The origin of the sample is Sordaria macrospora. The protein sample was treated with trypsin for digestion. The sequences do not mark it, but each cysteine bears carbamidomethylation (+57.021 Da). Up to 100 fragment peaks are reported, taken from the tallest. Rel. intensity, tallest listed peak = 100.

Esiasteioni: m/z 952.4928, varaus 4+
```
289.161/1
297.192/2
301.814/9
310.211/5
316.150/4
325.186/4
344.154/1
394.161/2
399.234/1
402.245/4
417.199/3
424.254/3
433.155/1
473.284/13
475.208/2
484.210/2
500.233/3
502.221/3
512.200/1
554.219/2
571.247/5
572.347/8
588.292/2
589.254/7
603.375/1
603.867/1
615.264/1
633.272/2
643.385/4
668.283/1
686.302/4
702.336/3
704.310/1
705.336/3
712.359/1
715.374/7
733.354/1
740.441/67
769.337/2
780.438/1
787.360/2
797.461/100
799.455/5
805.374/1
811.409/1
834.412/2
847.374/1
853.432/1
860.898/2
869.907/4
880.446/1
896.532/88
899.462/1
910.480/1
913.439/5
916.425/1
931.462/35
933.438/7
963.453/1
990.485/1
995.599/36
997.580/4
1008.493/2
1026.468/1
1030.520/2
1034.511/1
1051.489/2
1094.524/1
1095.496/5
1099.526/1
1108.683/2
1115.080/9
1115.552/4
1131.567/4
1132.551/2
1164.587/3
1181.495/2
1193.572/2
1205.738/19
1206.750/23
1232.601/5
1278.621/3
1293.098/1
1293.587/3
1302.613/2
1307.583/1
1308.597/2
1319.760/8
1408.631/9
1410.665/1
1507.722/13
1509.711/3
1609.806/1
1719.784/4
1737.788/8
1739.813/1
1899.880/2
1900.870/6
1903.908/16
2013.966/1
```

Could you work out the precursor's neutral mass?
Multiplying (m/z − 1.00728) by 4 gives a neutral mass of 3805.942 Da.

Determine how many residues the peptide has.
The peptide is 36 residues long.

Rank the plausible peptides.
SLDTTDATFDNKVVTEYISGTTQNPLVVGPAVALNR
Confidence in the match: 99%
Alternative assignments: none found

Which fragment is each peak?
797.46  y8
896.53  y9
740.44  y7
995.60  y10
1206.75  y12 isotope
1205.74  y12
1507.72  b14
473.28  y4
1319.76  y13
572.35  y5
1900.87  b17
310.21  PLV internal
686.30  b7-H2O
1719.78  b16-H2O
325.19  NPL internal
402.25  y3
316.15  b3
643.39  y6
424.25  NPLV internal
417.20  b4
500.23  b5-H2O
1108.68  y11
1181.50  b11
394.16  TEY internal
860.90  b16-NH3++
633.27  b6
1293.10  b24-NH3++
344.15  TQN internal
1609.81  b31-NH3++
704.31  b7
2013.97  b18
603.38  y12++
780.44  y8-NH3
433.16  DTTD internal
399.23  y8++
289.16  y2
615.26  b6-H2O

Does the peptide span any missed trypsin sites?
The peptide has 1, after K12.

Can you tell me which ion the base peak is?
m/z 797.461 corresponds to y8, i.e. the last 8 residues (GPAVALNR), charge 1+.

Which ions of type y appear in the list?
y2, y3, y4, y5, y6, y7, y8, y9, y10, y11, y12 and y13.